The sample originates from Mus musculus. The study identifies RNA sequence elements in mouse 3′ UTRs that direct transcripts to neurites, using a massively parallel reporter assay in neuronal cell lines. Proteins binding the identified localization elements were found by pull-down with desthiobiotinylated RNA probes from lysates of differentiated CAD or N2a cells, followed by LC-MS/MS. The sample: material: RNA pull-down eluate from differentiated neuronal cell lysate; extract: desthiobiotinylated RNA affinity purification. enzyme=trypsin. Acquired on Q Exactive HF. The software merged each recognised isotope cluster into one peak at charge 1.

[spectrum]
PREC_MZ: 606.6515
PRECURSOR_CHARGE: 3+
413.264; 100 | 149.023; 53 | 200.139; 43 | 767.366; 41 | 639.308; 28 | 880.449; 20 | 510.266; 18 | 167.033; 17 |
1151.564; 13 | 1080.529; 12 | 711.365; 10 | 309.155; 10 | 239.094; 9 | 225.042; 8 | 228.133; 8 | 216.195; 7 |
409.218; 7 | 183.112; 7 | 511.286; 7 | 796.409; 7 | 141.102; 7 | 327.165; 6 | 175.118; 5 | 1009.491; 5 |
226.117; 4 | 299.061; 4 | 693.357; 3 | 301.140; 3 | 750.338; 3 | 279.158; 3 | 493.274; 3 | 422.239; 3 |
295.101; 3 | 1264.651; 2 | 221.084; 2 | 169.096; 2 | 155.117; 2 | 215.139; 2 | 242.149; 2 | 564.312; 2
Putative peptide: NLPAGTLAAEIQETFSR - high, 99%
Elemental formula: C79H128N22O27 | Calculated monoisotopic mass: 1816.9319 Da | Bonds covered: 11 of 16 | Precursor neutral mass: 1816.933 Da
Identified fragments: 141.10 -> int PA-CO | 169.10 -> int PA | 175.12 -> y_1 | 200.14 -> a_2 | 215.14 -> int TL | 226.12 -> int PAG | 228.13 -> b_2 | 242.15 -> int IQ | 327.17 -> int PAGT | 409.22 -> y_3 | 510.27 -> y_4 | 511.29 -> int PAGTLA | 639.31 -> y_5 | 750.34 -> y_6-NH3 | 767.37 -> y_6 | 880.45 -> y_7 | 1009.49 -> y_8 | 1080.53 -> y_9 | 1151.56 -> y_10 | 1264.65 -> y_11